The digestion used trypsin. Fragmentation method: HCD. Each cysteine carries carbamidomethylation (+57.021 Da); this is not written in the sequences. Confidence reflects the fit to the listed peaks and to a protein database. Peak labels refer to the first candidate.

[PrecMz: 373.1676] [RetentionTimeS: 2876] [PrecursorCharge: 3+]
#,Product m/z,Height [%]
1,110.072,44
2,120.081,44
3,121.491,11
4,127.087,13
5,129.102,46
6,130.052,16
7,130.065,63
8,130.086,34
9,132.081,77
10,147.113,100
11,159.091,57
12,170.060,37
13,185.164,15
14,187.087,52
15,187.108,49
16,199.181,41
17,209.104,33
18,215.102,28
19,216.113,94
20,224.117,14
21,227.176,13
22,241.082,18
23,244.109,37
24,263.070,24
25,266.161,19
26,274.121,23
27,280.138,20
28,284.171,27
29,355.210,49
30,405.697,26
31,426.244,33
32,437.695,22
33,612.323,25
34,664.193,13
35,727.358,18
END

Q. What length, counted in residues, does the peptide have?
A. Residue count: 9.

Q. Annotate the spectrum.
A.
* 147.113 = y(1)
* 284.171 = y(2)
* 355.210 = y(3)
* 426.244 = y(4)
* 612.323 = y(5)
* 727.358 = y(6)
* 437.695 = y(7)++
* 244.109 = b(2)
* 129.102 = y(1)-H2O
* 130.086 = y(1)-NH3
* 266.161 = y(2)-H2O
* 405.697 = y(7)-CH4SO++
* 216.113 = a(2)
* 209.104 = int(AH)
* 263.070 = int(M[Oxidation]D)
* 280.138 = int(AAH)
* 110.072 = imm H
* 159.091 = imm W

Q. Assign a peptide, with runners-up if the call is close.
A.
1. GWM[Oxidation]DWAAHK 99%

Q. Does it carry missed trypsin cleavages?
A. No missed cleavages.

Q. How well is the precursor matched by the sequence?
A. Error -0.1 ppm vs. calculated m/z 373.1676.

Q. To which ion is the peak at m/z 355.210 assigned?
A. m/z 355.210 represents y(3), namely the last 3 residues (AHK), charge 1+.

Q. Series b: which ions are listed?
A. b2.